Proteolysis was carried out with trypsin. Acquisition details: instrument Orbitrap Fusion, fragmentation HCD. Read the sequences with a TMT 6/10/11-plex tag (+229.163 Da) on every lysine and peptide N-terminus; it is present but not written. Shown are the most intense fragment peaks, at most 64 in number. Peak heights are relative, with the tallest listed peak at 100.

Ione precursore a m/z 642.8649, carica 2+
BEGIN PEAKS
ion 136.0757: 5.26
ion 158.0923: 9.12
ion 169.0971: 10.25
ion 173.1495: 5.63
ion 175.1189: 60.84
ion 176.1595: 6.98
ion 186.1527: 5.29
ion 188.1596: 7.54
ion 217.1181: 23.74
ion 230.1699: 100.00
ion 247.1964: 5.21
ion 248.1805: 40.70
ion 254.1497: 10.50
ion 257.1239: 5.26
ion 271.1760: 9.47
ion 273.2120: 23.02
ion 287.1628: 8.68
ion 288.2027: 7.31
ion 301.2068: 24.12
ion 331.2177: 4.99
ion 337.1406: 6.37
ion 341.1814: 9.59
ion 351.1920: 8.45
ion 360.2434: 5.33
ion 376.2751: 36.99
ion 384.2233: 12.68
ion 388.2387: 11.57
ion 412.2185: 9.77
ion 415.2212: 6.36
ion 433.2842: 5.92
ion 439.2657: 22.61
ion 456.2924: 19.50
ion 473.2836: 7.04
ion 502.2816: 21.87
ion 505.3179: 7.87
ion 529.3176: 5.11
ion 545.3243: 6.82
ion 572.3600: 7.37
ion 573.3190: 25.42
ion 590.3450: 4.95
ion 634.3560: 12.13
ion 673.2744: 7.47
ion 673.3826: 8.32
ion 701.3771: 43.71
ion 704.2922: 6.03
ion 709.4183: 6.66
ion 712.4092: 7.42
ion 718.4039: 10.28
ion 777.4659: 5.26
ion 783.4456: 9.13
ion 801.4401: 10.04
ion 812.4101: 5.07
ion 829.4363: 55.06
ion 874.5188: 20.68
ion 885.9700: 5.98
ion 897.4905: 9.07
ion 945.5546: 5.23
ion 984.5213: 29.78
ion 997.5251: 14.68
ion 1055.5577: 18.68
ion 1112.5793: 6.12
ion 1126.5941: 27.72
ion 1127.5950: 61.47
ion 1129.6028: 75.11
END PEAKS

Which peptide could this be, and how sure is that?
ASNAQQPAIR
ID confidence: high, 99%

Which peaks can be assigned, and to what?
158.0923,y1-NH3
175.1189,y1
230.1699,cleaved tag
271.1760,y2-NH3
273.2120,a1
288.2027,y2
301.2068,b1
360.2434,a2
388.2387,b2
439.2657,y4-NH3
456.2924,y4
502.2816,b3
545.3243,a4
573.3190,b4
634.3560,precursor-NH3 2+
673.3826,a5
701.3771,b5
712.4092,y6
783.4456,y7
801.4401,a6
812.4101,b6-NH3
829.4363,b6
897.4905,y8
984.5213,y9
997.5251,b8

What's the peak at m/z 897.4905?
Ion: y8. m/z: 897.4905. Corresponds to the last 8 residues (NAQQPAIR), charge 1+.

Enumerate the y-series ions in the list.
y1, y2, y4, y6, y7, y8 and y9.

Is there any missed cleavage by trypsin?
No site was missed.